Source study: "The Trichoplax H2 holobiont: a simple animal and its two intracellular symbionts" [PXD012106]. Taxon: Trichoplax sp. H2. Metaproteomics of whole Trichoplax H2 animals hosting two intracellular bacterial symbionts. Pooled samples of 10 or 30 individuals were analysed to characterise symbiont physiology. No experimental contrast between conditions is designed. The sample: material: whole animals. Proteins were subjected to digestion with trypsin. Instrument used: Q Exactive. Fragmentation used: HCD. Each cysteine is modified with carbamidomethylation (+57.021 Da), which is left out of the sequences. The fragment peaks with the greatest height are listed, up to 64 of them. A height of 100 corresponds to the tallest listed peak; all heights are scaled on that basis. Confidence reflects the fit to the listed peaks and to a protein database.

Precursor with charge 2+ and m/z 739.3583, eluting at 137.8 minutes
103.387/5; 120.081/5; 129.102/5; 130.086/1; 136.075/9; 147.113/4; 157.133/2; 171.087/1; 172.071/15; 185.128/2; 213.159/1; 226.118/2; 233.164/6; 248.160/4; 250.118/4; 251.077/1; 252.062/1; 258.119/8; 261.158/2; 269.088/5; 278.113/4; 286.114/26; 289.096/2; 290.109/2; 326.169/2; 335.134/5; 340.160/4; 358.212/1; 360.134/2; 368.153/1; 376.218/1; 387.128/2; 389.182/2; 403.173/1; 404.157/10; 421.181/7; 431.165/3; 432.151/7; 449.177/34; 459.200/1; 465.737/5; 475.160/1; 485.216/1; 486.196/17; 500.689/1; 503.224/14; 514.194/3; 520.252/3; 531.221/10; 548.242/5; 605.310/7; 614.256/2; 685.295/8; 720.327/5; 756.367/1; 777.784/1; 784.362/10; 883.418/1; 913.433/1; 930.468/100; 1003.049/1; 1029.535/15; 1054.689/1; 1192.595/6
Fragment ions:
* 147.11 = y1
* 605.31 = y5
* 720.33 = y6
* 930.47 = y8
* 465.74 = y8^2
* 1029.54 = y9
* 1192.60 = y10
* 172.07 = b2
* 286.11 = b3
* 449.18 = b4
* 548.24 = b5
* 129.10 = y1-H2O
* 130.09 = y1-NH3
* 913.43 = y8-NH3
* 269.09 = b3-NH3
* 431.17 = b4-H2O
* 432.15 = b4-NH3
* 531.22 = b5-NH3
* 258.12 = a3
* 421.18 = a4
* 520.25 = a5
* 250.12 = int(NY-CO)
* 278.11 = int(NY)
* 289.10 = int(CQ)
* 326.17 = int(PLD)
* 335.13 = int(GNY)
* 360.13 = int(CQA)
* 459.20 = int(CQAV)
* 475.16 = int(DCQA)
* 486.20 = int(PLDC)
* 614.26 = int(PLDCQ)
* 685.30 = int(PLDCQA)
* 136.08 = immonium Y
Possible identities:
- NGNYVPLDCQAVK: near certain
Modifications: only the fixed ones
Formula: C63H100N18O21S
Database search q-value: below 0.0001
From protein: Sodium/potassium-transporting ATPase subunit beta (TRIADDRAFT_60772, B3S8X0)
Protein positions: 174-186
Neutral mass: 1476.702 Da